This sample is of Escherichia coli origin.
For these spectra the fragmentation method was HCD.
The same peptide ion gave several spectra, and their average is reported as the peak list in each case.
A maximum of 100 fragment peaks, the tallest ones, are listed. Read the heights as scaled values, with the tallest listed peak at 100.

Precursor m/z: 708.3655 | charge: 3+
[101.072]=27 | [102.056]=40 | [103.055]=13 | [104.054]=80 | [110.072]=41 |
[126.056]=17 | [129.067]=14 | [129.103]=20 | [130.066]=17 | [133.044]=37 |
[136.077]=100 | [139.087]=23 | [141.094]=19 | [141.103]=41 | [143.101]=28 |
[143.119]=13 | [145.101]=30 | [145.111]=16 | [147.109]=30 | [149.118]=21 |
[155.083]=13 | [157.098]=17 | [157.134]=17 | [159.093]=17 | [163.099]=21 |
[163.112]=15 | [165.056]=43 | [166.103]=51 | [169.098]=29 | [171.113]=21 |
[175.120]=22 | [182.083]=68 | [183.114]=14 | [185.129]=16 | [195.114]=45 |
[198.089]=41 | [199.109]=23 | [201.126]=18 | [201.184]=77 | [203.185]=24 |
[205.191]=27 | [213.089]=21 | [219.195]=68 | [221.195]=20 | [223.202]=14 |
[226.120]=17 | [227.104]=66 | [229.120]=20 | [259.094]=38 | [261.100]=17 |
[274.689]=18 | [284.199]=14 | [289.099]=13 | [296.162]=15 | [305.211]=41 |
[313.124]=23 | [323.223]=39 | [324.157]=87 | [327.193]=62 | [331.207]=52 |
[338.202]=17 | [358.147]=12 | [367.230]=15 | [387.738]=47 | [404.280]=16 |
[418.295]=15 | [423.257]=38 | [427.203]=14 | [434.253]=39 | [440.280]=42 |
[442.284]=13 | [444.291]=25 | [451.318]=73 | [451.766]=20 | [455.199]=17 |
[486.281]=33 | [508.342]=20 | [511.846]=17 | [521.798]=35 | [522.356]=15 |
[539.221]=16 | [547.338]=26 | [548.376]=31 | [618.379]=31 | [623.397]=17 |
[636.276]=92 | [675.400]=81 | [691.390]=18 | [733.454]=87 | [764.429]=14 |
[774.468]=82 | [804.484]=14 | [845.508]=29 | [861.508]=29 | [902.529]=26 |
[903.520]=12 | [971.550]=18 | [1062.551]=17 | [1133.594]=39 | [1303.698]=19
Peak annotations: 102.056 (imm. E), 104.054 (imm. M), 133.044 (imm. C(cam)), 136.077 (imm. Y), 182.083 (y1), 284.199 (internal VAI), 289.099 (internal AGC(cam)), 305.211 (intact tag), 313.124 (y2), 324.157 (internal PPE), 358.147 (internal PEM), 434.253 (b1), 455.199 (internal PPEM), 539.221 (y4), 547.338 (b2), 618.379 (b3), 636.276 (y5), 675.400 (b4), 774.468 (b5), 845.508 (b6), 902.529 (b7), 903.520 (b7 13C), 1062.551 (b8), 1133.594 (b9), 1303.698 (b11)
Matches: {"(itraq8)-ELAGVAGC(cam)AVAIAPPEMY": "secure"}
Modified residues: an iTRAQ 8-plex tag on the N-terminus and carbamidomethylation on C8
Molecular formula: C87[13C]7H151N22[15N]O28S2
Explained intensity: 33%
Backbone bonds with an ion: 14 of 17
Taxon: Escherichia coli